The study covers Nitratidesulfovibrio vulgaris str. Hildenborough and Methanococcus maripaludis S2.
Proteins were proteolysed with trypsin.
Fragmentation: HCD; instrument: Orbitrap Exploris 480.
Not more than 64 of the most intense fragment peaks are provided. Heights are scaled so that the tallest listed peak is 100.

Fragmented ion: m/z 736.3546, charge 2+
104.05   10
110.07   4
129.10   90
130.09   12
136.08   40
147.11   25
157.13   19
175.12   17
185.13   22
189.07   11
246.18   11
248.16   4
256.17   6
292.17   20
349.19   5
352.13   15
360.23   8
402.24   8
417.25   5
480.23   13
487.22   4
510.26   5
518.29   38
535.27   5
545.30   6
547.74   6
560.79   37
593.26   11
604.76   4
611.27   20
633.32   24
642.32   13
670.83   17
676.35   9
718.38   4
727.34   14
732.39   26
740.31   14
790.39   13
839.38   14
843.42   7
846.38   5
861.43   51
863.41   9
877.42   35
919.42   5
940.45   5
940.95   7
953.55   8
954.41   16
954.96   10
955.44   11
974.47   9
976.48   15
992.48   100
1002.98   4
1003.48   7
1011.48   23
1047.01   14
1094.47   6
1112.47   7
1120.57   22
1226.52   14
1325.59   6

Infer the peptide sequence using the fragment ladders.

Neutral mass 1470.695 Da (precursor m/z 736.3546, 2+).

y series, read from the C-terminus, beginning at water plus a proton (19.018):
y1 147.11: +128.09 = K
y2 246.18: +99.07 = V
y3 360.23: +114.05 = N
y5 518.29: +158.06 = a gap that may be A + S, or G + T (this step gives no order)
y6 633.32: +115.03 = D
y7 732.39: +99.07 = V
y8 861.43: +129.04 = E
y9 992.48: +131.05 = M
y10 1120.57: +128.09 = K
Final y -> MH+: 351.13 = unidentified residues

From a start of one proton (1.007), the b ions read from the N-terminal end:
b2 189.07: +188.06 = a gap that may be G + M, or S + T (this step gives no order)
b3 352.13: +163.06 = Y
b4 480.23: +128.10 = K
b5 611.27: +131.04 = M
b6 740.31: +129.04 = E
b7 839.38: +99.07 = V
b8 954.41: +115.03 = D
b10 1112.47: +158.06 = a gap that may be A + S, or G + T (this step gives no order)
b11 1226.52: +114.05 = N
b12 1325.59: +99.07 = V
Going from the last b ion to the whole peptide (MH+ minus water): 128.10 = K

Together the steps give <188.06>YKMEVD<158.06>NVK, with each open stretch written as its mass.

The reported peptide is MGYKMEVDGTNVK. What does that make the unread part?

188.06: MG, 188.062 by calculation
158.06: GT, 158.069 by calculation
Its calculated mass is 1470.685 Da, and the precursor gives 1470.695.

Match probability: 0.99
Identified fragments: 104.05 = imm(M), 129.10 = y1-H2O, 130.09 = y1-NH3, 136.08 = imm(Y), 147.11 = y1, 189.07 = b2, 246.18 = y2, 292.17 = int YK, 349.19 = int GYK, 352.13 = b3, 360.23 = y3, 480.23 = b4, 518.29 = y5, 547.74 = b10-H2O++, 560.79 = y10++, 593.26 = b5-H2O, 604.76 = b11-H2O++, 611.27 = b5, 633.32 = y6, 642.32 = y11++, 670.83 = y12++, 727.34 = precursor-H2O++, 732.39 = y7, 740.31 = b6, 839.38 = b7, 843.42 = y8-H2O, 861.43 = y8, 954.41 = b8, 974.47 = y9-H2O, 992.48 = y9, 1094.47 = b10-H2O, 1112.47 = b10, 1120.57 = y10, 1226.52 = b11, 1325.59 = b12